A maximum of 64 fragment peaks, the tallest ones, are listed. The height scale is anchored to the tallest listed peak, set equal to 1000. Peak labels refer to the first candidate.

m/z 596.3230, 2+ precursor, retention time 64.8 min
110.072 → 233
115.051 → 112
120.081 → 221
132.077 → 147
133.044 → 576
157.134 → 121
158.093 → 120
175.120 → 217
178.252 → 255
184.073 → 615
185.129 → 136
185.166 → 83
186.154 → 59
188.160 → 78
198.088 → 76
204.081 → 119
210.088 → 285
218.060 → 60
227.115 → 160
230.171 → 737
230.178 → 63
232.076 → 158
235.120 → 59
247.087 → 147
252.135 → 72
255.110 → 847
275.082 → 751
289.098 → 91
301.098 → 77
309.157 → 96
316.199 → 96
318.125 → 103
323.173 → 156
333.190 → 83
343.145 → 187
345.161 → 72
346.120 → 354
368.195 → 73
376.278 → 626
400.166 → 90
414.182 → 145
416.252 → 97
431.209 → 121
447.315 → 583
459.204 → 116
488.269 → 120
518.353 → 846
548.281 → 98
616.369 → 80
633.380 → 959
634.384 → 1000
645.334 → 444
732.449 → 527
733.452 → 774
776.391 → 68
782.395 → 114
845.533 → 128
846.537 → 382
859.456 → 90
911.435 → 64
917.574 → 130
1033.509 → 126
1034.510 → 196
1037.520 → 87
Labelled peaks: 158.093 [y1-NH3+]; 175.120 [y1+]; 230.171 [whole tag]; 333.190 [y3+]; 416.252 [b1+]; 616.369 [b3+]; 776.391 [y7+]; 859.456 [b5+]
Suggested sequence: [TMT6plex]-WVTNEASR (prob. 0.90)
Formula: C49[13C]4H83N14[15N]O16
Calculated mass: 1190.6247 Da
Explained intensity: 9%
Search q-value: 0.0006
Protein: Riboflavin biosynthesis protein RibD (Dhaf_2808, B8FXB3)
Organism: Desulfitobacterium hafniense

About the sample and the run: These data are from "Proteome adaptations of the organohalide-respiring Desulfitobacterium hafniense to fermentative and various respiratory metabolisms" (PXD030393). The material is from Desulfitobacterium hafniense DCB-2. Recorded for this sample: strain: DCB-2; material: cells; extract: OFF-Gel peptide fraction; fraction: 06. The protease used was trypsin. The fragmentation method was HCD, and the measurements were made on Orbitrap Fusion Lumos.